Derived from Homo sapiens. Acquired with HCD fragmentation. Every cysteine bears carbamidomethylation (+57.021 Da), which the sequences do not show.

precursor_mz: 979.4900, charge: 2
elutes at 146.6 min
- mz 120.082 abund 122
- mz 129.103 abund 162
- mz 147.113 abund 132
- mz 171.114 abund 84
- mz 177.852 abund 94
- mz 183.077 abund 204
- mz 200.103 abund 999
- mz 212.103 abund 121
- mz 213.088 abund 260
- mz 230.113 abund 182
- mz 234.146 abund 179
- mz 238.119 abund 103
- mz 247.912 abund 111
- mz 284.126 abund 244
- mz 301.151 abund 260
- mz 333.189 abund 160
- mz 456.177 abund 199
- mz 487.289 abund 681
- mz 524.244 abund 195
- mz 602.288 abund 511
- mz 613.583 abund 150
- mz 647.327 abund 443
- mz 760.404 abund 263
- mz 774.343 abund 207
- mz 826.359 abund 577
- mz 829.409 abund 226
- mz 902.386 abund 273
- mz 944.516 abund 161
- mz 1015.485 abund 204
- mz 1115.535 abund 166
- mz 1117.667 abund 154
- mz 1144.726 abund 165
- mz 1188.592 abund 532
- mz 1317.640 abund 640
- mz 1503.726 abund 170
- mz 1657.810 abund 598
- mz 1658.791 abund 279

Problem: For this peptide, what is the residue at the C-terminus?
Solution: Lysine, i.e. K.

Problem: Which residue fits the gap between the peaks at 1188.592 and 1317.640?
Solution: Gap 129.048: glutamate (E), residue mass 129.043.

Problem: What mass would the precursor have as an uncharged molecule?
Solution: From (m/z − 1.00728) × 2 we get 1956.965 Da.

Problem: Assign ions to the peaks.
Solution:
y1-H2O 129.103
y1 147.113
b2-NH3 183.077
b2 200.103
internal-QT-H2O 212.103
internal-QT 230.113
y2 234.146
b3-NH3 284.126
b3 301.151
y5 487.289
b6-H2O 524.244
y6 647.327
y7 760.404
y16²⁺ 829.409
y9 944.516
y11 1188.592
y12 1317.640
y14 1503.726
y16 1657.810

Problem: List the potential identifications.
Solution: AQTPGSVEEDALLCGPVSK 0.90

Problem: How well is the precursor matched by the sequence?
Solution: A theoretical m/z of 979.4804 puts the error at +9.8 ppm.

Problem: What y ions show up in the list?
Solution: y1, y2, y5, y6, y7, y9, y11, y12, y14 and y16.